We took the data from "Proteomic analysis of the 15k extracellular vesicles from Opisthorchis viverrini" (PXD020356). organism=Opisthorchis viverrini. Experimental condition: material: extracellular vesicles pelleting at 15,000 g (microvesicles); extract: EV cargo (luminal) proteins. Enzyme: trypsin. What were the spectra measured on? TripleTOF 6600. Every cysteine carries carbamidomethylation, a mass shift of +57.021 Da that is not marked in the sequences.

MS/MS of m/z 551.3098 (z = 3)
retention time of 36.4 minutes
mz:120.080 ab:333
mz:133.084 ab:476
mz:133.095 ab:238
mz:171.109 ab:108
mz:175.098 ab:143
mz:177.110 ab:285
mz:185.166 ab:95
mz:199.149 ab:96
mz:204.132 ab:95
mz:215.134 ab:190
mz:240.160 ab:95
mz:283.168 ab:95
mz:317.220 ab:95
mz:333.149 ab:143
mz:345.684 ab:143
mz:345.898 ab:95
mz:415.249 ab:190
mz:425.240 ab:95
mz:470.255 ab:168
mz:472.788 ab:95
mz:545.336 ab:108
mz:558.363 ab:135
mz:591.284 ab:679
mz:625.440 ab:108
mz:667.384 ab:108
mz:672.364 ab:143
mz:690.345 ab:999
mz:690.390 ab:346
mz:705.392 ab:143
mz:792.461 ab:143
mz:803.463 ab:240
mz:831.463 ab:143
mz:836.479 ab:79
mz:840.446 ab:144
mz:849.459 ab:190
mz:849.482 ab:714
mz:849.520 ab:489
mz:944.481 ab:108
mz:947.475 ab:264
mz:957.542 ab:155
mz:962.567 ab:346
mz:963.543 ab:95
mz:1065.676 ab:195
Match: HPDGIAVLGSFLQLGK
Probability: 90%
Chemical formula: C76H122N20O21
Error: -1.1 ppm
Intensity explained: 43%
Bond coverage: 7 of 15
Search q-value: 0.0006
Source protein: carbonic anhydrase (T265_07875, A0A074ZM47)
Protein's organism: Opisthorchis viverrini
Observed mass: 1650.908 Da
Order not shown by the fragments: H1-A6, S10-F11, L12-Q13, G15-K16
What each peak is: y_2 204.132 | y_3 317.220 | y_5 558.363 | y_7 792.461 | y_8 849.482 | y_8(2+) 425.240 | y_9 962.567 | b_6 591.284 | b_7 690.345 | b_7(2+) 345.684 | y_8-H2O 831.463 | y_9-H2O(2+) 472.788 | imm. F 120.080